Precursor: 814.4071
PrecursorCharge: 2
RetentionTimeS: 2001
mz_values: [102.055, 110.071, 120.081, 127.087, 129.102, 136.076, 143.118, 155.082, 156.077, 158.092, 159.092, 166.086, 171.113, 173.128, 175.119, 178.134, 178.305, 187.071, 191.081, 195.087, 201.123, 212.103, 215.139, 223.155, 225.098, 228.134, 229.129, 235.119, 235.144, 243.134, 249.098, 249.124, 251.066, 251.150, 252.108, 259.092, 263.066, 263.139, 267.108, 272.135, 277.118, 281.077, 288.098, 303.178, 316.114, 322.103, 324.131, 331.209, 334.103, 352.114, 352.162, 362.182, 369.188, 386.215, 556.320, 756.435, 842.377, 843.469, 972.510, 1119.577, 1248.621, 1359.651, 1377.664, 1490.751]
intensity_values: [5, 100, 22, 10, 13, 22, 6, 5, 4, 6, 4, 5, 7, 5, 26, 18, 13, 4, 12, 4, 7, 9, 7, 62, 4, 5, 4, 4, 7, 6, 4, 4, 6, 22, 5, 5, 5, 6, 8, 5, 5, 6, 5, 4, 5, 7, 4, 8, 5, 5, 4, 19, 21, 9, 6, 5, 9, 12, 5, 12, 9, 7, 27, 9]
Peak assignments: 175.119 [y1 +R]; 386.215 [y3 +PN]; 556.320 [y5 +GL]; 756.435 [y7 +SL]; 843.469 [y8 +S]; 972.510 [y9 +E]; 1119.577 [y10 +F]; 1248.621 [y11 +E]; 1377.664 [y12 +E]; 1490.751 [y13 +I]; 251.150 [b2 +HI]; 158.092 [y1-NH3]; 272.135 [y2-NH3]; 369.188 [y3-NH3]; 1359.651 [y12-H2O]; 362.182 [b3-H2O]; 223.155 [a2]; 143.118 [int LG-CO]; 171.113 [int LG]; 173.128 [int SL-CO]; 201.123 [int SL]; 212.103 [int PN]; 215.139 [int IE-CO]; 243.134 [int IE]; 249.124 [int EF-CO]; 259.092 [int EE]; 277.118 [int EF]; 102.055 [imm. E]; 110.071 [imm. H]; 120.081 [imm. F]
Proposed peptide: HIEEFESSLGLPNR
Match confidence: 0.99
Modifications: none
Formula: C71H110N20O24
Intensity explained: 66%
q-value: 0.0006
Protein match: Tyrosinase copper-binding domain-containing protein (O3P69_015327, A0AAW0T6A2)
Residues: 577-590
Order not shown by the fragments: S8-L9, G10-L11, P12-N13

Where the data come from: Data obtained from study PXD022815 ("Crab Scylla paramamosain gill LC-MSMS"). Species of origin: Scylla paramamosain. Cleavage enzyme: trypsin. Instrument and fragmentation method: Orbitrap Fusion Lumos, HCD.